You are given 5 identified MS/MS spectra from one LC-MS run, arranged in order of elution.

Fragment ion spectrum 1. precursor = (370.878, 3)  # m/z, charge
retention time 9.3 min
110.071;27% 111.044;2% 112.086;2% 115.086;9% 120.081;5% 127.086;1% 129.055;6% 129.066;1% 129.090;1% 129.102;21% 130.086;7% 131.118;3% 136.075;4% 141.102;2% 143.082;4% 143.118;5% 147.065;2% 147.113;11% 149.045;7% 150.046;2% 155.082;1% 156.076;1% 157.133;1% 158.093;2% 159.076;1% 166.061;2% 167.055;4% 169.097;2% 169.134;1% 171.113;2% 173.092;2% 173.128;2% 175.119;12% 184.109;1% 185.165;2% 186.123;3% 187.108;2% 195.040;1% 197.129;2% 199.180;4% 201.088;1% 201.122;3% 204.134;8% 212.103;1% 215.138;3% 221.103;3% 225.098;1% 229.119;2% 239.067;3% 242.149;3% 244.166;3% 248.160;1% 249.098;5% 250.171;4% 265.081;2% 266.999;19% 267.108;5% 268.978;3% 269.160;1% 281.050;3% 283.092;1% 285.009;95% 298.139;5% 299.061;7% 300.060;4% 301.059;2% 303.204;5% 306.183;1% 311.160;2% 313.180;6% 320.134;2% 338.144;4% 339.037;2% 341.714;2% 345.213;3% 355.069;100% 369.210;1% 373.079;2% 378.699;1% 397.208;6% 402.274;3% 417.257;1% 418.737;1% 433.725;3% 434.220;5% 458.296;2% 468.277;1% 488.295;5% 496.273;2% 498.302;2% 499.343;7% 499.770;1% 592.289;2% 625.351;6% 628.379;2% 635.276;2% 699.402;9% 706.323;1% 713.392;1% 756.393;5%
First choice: ILQMHANKR (confidence 90%)
Modifications: none
Chemical formula: C47H83N17O12S
Monoisotopic mass: 1109.6128 Da
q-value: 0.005
Order not fixed by the main ion series: I1-Q3, N7-K8
Peaks accounted for: 110.071 imm. H | 112.086 imm. R-NH3 | 158.093 y1-NH3 | 175.119 y1 | 199.180 a2 | 313.180 y5++ | 378.699 y6++ | 417.257 y3 | 434.220 y7-NH3++ | 488.295 y4 | 625.351 y5 | 756.393 y6

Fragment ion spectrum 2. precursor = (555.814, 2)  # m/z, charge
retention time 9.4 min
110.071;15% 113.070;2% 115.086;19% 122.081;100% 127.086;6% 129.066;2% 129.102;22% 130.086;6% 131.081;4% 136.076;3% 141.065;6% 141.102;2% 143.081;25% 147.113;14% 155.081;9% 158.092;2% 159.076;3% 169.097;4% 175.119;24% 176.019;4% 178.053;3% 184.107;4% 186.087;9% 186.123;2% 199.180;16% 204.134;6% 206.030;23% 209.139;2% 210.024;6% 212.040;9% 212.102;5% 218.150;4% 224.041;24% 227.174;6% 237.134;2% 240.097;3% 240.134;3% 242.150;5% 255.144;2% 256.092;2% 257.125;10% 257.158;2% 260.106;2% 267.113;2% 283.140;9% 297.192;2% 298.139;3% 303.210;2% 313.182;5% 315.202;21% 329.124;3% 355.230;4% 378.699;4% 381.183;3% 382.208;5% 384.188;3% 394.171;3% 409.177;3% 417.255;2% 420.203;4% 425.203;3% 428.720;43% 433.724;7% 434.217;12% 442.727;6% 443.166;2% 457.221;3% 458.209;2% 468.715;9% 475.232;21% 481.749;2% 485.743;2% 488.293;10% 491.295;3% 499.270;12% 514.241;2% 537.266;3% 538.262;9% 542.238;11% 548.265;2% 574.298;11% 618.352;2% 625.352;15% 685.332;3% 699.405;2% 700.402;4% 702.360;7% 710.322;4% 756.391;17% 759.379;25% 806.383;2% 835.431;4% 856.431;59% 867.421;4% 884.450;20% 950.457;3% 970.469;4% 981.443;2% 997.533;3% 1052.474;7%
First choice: ILQMHANKR (confidence 99%)
Modifications: none
Chemical formula: C47H83N17O12S
Monoisotopic mass: 1109.6128 Da
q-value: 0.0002
Order not fixed by the main ion series: none
Peaks accounted for: 110.071 imm. H | 158.092 y1-NH3 | 175.119 y1 | 199.180 a2 | 227.174 b2 | 303.210 y2 | 313.182 y5++ | 355.230 b3 | 378.699 y6++ | 417.255 y3 | 434.217 y7-NH3++ | 442.727 y7++ | 488.293 y4 | 499.270 y8++ | 625.352 y5 | 756.391 y6 | 867.421 y7-NH3 | 884.450 y7 | 997.533 y8

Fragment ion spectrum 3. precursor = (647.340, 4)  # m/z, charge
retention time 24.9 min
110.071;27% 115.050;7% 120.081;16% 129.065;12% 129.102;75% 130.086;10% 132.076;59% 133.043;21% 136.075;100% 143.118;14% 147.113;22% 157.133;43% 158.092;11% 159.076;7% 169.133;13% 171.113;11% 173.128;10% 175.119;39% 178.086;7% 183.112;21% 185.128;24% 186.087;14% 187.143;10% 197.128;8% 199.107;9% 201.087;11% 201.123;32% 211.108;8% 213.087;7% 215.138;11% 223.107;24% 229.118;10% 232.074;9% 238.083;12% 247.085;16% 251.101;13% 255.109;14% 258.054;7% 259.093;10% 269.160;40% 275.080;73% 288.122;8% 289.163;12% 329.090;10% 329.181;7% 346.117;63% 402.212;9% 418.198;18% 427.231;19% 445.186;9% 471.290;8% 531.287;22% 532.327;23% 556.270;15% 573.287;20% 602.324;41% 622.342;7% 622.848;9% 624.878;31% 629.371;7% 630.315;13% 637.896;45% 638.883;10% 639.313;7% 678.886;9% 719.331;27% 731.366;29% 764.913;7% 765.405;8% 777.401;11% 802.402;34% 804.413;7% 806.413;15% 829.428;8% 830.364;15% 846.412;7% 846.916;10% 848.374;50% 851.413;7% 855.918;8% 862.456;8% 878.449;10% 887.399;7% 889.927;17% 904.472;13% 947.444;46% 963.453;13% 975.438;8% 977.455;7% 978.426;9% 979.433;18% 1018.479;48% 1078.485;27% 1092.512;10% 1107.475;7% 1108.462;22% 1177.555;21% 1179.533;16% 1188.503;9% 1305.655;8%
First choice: KVEVTKENTTIIDGAGQAEAIENR (confidence 90%)
Modifications: none
Chemical formula: C108H184N32O41
Monoisotopic mass: 2585.3297 Da
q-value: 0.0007
Order not fixed by the main ion series: K1-I11, D13-G14, A15-Q17, I21-E22
Peaks accounted for: 158.092 y1-NH3 | 175.119 y1 | 289.163 y2 | 531.287 y4 | 602.324 y5 | 622.342 b11++ | 622.848 b11++ isotope | 678.886 b12++ | 731.366 y6 | 764.913 b14++ | 802.402 y7

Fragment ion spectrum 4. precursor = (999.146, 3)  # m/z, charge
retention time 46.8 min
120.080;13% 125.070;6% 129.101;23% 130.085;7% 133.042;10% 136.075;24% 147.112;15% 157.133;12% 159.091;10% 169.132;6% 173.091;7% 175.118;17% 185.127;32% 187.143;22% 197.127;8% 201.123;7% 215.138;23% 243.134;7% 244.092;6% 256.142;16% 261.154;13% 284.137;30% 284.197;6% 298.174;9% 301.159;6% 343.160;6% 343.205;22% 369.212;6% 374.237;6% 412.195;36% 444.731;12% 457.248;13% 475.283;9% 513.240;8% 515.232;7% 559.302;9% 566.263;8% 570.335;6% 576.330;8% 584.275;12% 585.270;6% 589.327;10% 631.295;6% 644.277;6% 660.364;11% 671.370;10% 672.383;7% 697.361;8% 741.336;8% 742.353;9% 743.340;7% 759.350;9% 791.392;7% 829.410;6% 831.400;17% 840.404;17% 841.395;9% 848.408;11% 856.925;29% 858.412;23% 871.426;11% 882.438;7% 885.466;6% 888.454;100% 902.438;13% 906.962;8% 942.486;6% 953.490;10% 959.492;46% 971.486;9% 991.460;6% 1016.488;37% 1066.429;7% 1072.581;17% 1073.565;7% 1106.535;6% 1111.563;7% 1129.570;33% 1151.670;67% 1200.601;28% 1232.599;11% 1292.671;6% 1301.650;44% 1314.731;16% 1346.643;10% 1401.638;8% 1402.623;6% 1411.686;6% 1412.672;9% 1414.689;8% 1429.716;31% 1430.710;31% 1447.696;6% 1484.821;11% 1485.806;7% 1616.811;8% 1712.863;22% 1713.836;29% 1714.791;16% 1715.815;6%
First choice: TLTAEDQVISAASC(cam)TTNC(cam)LAPMANTLNK (confidence 99%)
Modifications: carbamidomethylation on C14 and carbamidomethylation on C18
Chemical formula: C122H207N35O46S3
Monoisotopic mass: 2994.4097 Da
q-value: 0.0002
Order not fixed by the main ion series: T1-L2, T3-D6, S10-A11, S13-T15
Peaks accounted for: 129.101 y1-H2O | 130.085 y1-NH3 | 133.042 imm. C(cam) | 147.112 y1 | 187.143 a2 | 197.127 b2-H2O | 215.138 b2 | 261.154 y2 | 298.174 b3-H2O | 343.160 int DQV | 369.212 b4-H2O | 374.237 y3 | 444.731 y8++ | 475.283 y4 | 589.327 y5 | 631.295 b6 | 660.364 y6 | 741.336 b7-H2O | 759.350 b7 | 791.392 y7 | 840.404 b8-H2O | 841.395 b8-NH3 | 858.412 b8 | 871.426 y8-NH3 | 888.454 y8 | 953.490 b9-H2O | 959.492 y9 | 971.486 b9 | 1072.581 y10 | 1111.563 b11-H2O | 1129.570 b11 | 1200.601 b12 | 1232.599 y11 | 1346.643 y12 | 1447.696 y13

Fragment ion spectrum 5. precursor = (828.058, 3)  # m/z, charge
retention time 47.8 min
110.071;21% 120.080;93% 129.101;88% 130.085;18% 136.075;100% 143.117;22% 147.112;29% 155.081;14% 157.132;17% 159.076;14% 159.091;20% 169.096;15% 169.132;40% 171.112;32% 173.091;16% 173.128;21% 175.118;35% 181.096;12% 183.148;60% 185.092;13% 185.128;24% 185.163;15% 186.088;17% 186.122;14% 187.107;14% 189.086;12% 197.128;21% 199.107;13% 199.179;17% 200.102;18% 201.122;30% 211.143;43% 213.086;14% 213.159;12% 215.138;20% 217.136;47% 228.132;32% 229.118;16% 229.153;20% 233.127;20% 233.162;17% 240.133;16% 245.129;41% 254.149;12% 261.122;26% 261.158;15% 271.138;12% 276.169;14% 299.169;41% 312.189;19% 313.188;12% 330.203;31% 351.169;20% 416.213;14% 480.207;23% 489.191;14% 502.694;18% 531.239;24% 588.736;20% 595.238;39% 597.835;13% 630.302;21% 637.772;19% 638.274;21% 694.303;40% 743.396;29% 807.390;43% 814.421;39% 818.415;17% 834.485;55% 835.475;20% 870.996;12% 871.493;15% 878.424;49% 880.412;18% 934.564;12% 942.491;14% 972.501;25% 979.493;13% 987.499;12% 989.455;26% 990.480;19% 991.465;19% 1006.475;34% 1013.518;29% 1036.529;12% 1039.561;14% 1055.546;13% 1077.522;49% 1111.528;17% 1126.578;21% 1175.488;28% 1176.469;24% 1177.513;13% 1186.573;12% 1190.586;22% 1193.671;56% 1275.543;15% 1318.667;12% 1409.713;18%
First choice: TSDNAGDGTTTATVLAQAIVDEGM(ox)K (confidence 99%)
Modifications: oxidation on M24
Chemical formula: C100H168N28O43S
Monoisotopic mass: 2481.1541 Da
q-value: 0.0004
Order not fixed by the main ion series: T1-S2, D3-A5, G6-V14, G23-M24
Peaks accounted for: 129.101 y1-H2O | 130.085 y1-NH3 | 147.112 y1 | 189.086 b2 | 351.169 y3 | 416.213 y4-CH4SO | 480.207 y4 | 489.191 b5 | 531.239 y5-CH4SO | 595.238 y5 | 630.302 y6-CH4SO | 694.303 y6 | 807.390 y7 | 814.421 y8-CH4SO | 878.424 y8 | 989.455 y9-NH3 | 1006.475 y9 | 1013.518 y10-CH4SO | 1077.522 y10 | 1175.488 b13-H2O | 1176.469 b13-NH3 | 1190.586 y11 | 1275.543 b14-NH3

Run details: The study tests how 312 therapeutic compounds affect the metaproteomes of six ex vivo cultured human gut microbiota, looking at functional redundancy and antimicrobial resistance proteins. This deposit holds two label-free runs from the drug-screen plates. Conditions of this sample: organism: human gut metagenome; material: feces (ex vivo cultured gut microbiota). Cleaved with trypsin. Instrument used: Orbitrap Exploris 480. Fragmentation used: HCD.